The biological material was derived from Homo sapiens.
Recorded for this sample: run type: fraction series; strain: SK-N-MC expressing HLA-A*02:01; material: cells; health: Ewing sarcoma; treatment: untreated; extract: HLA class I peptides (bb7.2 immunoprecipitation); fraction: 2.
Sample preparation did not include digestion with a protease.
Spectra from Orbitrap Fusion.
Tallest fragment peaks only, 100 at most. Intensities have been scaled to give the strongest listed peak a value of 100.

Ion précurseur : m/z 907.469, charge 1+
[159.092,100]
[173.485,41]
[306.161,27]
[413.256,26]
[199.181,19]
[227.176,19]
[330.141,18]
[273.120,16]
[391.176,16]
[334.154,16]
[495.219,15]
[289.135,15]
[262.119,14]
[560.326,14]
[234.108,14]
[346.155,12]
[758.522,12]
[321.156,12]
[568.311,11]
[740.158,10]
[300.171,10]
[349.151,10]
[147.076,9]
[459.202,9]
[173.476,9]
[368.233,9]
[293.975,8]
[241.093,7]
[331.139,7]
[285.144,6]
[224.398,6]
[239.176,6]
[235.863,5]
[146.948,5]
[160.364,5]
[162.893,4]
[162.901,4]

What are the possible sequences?
  LLWFGGSGA 99%

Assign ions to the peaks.
y2 +GA (147.076), y3 +S (234.108), y6 +FGG (495.219), b2 +LL (227.176), b3 +W (413.256), b4 +F (560.326), y4-H2O (273.120), y5-H2O (330.141), a2 (199.181), int FGG (262.119), int LW (300.171), int WF-CO (306.161), int WF (334.154), int FGGS (349.151), int WFG (391.176), immonium W (159.092)

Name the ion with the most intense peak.
m/z: 159.092 | Ion: immonium W | Description: the immonium ion of tryptophan

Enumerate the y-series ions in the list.
y2, y3 and y6.

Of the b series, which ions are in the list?
b2, b3 and b4.